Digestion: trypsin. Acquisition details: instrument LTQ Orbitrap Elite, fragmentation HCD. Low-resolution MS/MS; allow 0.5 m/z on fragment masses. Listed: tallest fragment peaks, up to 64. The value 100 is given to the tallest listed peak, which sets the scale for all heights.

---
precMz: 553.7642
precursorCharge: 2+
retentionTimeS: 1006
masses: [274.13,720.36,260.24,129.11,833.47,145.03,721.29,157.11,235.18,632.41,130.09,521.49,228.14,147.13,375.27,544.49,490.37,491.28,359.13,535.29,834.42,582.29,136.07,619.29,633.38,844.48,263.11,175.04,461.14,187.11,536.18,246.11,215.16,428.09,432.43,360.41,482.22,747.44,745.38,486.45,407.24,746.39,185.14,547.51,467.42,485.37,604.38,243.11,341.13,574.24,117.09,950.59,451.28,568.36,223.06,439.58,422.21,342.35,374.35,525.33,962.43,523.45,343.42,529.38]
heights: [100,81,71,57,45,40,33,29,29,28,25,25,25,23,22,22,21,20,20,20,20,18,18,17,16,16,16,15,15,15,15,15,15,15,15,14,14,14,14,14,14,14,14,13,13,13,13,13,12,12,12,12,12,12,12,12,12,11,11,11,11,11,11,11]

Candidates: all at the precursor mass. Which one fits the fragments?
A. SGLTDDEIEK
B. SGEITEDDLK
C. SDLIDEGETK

Pick B, SGEITEDDLK. The counts of b and y ions that match are 7 for A, 12 for B and 2 for C.

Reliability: 0.99
Assigned peaks:
117.09	a2
129.11	y1-18
145.03	b2
147.13	y1
246.11	a3
260.24	y2
274.13	b3
359.13	a4
375.27	y3
490.37	y4
619.29	y5
720.36	y6
721.29	y6 iso1
833.47	y7
834.42	y7 iso1
962.43	y8